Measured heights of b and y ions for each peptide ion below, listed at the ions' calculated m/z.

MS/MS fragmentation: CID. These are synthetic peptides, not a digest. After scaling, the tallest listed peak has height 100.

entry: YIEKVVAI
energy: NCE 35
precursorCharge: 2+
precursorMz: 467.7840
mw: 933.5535
x: [203.139, 277.155, 302.207, 366.718, 401.276, 402.237, 406.197, 529.371, 534.292, 633.361, 658.413, 732.429, 771.497, 803.466]
i: [15, 31, 2, 1, 2, 13, 4, 8, 2, 6, 100, 28, 3, 38]
assignment: ["y2", "b2", "y3", "b6++", "y4", "b7++", "b3", "y5", "b4", "b5", "y6", "b6", "y7", "b7"]

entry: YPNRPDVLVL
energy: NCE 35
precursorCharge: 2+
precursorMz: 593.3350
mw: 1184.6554
x: [231.170, 261.123, 375.166, 421.711, 478.253, 511.803, 527.788, 531.267, 655.403, 743.347, 842.416, 925.547, 955.500, 1054.568]
i: [4, 2, 4, 1, 27, 3, 100, 7, 1, 3, 7, 2, 21, 4]
assignment: ["y2", "b2", "b3", "b7++", "b8++", "y9++", "b9++", "b4", "y6", "b6", "b7", "y8", "b8", "b9"]

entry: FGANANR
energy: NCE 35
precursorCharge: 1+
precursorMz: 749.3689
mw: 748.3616
x: [276.134, 289.162, 360.199, 390.177, 461.214, 474.242, 545.279, 575.257, 602.300]
i: [26, 19, 43, 43, 100, 28, 49, 54, 30]
assignment: ["b3", "y2", "y3", "b4", "b5", "y4", "y5", "b6", "y6"]

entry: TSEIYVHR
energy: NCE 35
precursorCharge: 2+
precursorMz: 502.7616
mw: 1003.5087
x: [175.119, 189.087, 287.658, 312.178, 318.130, 344.200, 408.722, 411.246, 415.706, 431.214, 452.238, 574.310, 594.277, 687.394, 693.345, 816.436, 830.404, 903.468]
i: [41, 9, 3, 27, 24, 3, 27, 36, 8, 17, 26, 100, 4, 45, 3, 26, 28, 2]
assignment: ["y1", "b2", "y4++", "y2", "b3", "y5++", "y6++", "y3", "b7++", "b4", "y7++", "y4", "b5", "y5", "b6", "y6", "b7", "y7"]

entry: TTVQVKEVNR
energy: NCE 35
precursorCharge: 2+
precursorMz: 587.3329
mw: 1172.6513
x: [175.119, 203.103, 289.162, 302.171, 329.200, 372.722, 388.230, 430.230, 436.751, 486.285, 500.277, 517.273, 529.298, 536.809, 645.368, 657.393, 744.436, 786.436, 872.495, 885.504, 971.563, 999.547]
i: [5, 6, 7, 3, 3, 4, 25, 14, 16, 94, 2, 58, 15, 19, 100, 2, 69, 9, 39, 5, 11, 5]
assignment: ["y1", "b2", "y2", "b3", "b6++", "y6++", "y3", "b4", "y7++", "y8++", "b9++", "y4", "b5", "y9++", "y5", "b6", "y6", "b7", "y7", "b8", "y8", "b9"]

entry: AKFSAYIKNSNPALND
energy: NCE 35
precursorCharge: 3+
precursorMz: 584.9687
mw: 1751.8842
x: [248.088, 391.216, 455.263, 505.277, 512.285, 529.262, 543.283, 555.801, 612.822, 624.815, 643.305, 668.340, 696.867, 730.337, 753.409, 777.383, 781.424, 844.380, 972.474]
i: [6, 3, 6, 3, 5, 3, 3, 16, 2, 3, 11, 6, 100, 1, 56, 2, 13, 4, 2]
assignment: ["y2", "b7++", "b8++", "b5", "b9++", "y5", "y10++", "b10++", "b11++", "y11++", "y6", "b6", "b13++", "y7", "b14++", "y14++", "b7", "y8", "y9"]

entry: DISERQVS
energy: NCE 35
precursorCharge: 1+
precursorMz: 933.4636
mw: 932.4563
x: [489.278, 601.294, 705.353, 729.353, 818.437, 828.421]
i: [9, 15, 3, 7, 100, 26]
assignment: ["y4", "b5", "y6", "b6", "y7", "b7"]